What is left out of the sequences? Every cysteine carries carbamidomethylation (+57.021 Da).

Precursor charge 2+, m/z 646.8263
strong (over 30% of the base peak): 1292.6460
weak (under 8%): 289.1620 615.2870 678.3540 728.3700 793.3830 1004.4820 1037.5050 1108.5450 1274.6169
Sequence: (fo)-RAPFDLFENR (probable)
Chemical formula: C58H85N17O17
Calculated mass: 1291.6309 Da
Precursor mass error: +5.5 ppm
Intensity explained: 16%
Cleavages seen: 6 of 9
From protein: Heat shock protein HSP 90-alpha (Hsp90aa1, P07901)
Measured neutral mass: 1291.638 Da
Fragment ions: 615.29 -> b5, 678.35 -> y5, 1037.51 -> y8, 1004.48 -> b8, 728.37 -> b6, 793.38 -> y6, 289.16 -> y2, 1108.55 -> y9

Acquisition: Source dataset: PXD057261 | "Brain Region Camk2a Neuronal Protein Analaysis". Biological source: Mus musculus. Camk2a+ excitatory neurons in mice were labelled in vivo with a cell-type-specific BONCAT tool (mutant PheRS expressed under Camk2a-Cre), brain regions were dissected, and labelled nascent proteins were enriched and analysed by LC-MS. These runs compare cortex from a BONCAT transgenic mouse with a wild-type background control to identify labelled neuronal proteins. Recorded for this sample: extract: BONCAT-labelled protein enrichment (DBCO beads). Digestion: trypsin. MS instrument: timsTOF Pro.